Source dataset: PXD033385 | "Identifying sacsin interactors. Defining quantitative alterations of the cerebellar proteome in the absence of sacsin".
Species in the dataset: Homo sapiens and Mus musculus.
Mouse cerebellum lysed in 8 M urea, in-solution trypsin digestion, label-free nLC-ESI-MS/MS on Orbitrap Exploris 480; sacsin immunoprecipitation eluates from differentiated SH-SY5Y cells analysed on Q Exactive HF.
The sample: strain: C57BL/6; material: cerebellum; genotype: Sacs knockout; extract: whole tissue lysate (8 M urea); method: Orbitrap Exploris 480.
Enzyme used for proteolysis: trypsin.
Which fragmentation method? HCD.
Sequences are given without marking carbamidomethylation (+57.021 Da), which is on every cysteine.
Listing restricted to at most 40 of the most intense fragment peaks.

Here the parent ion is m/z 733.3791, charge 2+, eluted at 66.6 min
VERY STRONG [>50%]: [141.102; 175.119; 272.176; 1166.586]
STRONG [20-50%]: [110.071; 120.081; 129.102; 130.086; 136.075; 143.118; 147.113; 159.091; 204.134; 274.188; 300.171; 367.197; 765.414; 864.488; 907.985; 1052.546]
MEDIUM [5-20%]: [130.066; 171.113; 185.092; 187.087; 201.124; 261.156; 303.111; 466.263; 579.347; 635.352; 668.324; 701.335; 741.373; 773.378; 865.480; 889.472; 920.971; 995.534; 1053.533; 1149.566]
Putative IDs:
1. IWNGMVGELVYGK (99%)
Formula: C68H104N16O18S; Theoretical neutral mass: 1464.7435 Da; Precursor error: +0.1 ppm; Cleavages seen: 10 of 12; Measured neutral mass: 1464.744 Da; Order taken from the database: I1-W2, G7-E8
Annotated peaks:
1166.586	y11
272.176	a2
300.171	b2
1052.546	y10
765.414	y7
367.197	y3
129.102	y1-H2O
864.488	y8
136.075	immonium Y
159.091	immonium W
204.134	y2
147.113	y1
130.086	y1-NH3
1149.566	y11-NH3
579.347	y5
668.324	y12-NH3++
466.263	y4
701.335	b6
303.111	internal NGM
995.534	y9